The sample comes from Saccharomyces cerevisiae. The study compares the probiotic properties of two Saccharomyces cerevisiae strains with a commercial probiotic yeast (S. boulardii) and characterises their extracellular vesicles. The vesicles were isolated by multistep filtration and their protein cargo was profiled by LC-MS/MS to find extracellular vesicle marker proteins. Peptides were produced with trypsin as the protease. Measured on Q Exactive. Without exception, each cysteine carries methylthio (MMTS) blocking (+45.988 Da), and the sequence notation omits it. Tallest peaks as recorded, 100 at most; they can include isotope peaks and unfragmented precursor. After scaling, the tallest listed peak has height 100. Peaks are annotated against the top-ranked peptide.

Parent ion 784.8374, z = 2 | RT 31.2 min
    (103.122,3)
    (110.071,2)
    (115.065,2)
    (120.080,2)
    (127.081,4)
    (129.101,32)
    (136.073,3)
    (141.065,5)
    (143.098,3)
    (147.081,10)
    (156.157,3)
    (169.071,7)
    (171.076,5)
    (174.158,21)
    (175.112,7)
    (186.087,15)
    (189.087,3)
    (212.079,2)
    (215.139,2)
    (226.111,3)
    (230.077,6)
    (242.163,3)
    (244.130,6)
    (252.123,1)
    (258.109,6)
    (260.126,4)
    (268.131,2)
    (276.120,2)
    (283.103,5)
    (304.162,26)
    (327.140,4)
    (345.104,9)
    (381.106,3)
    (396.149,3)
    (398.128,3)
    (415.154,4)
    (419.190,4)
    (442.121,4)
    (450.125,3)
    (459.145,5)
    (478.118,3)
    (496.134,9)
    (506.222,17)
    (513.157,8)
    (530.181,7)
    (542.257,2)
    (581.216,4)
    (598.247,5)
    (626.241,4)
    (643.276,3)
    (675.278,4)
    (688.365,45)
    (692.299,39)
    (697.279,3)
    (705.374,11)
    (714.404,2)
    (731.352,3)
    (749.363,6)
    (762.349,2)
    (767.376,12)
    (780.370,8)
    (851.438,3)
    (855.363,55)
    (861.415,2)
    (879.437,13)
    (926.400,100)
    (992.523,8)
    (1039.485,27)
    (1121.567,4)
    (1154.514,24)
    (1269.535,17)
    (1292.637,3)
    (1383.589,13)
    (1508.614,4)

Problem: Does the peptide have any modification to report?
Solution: Modifications to report: none.

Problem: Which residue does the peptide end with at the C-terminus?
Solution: Arginine, i.e. R.

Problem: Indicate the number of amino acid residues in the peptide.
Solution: 13 residues in total.

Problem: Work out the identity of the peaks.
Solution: 304.162 = y2; 419.190 = y3; 506.222 = y4; 692.299 = y5; 855.363 = y6; 926.400 = y7; 1039.485 = y8; 1154.514 = y9; 1269.535 = y10; 1383.589 = y11; 186.087 = b2; 415.154 = b4; 530.181 = b5; 643.276 = b6; 675.278 = y5-NH3; 283.103 = b3-NH3; 398.128 = b4-NH3; 513.157 = b5-NH3; 626.241 = b6-NH3; 697.279 = b7-NH3; 230.077 = ND internal; 345.104 = NDD internal; 459.145 = NNDD internal; 136.073 = imm Y

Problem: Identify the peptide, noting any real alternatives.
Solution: ANNDDIAYWSDER
Confidence in the match: 0.99

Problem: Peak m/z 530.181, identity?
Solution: The peak at m/z 530.181 is assigned to b5, which represents the first 5 residues (ANNDD), charge 1+.

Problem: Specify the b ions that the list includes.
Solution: b2, b4, b5 and b6.

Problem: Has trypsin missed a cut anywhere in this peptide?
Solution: Missed cleavages: none.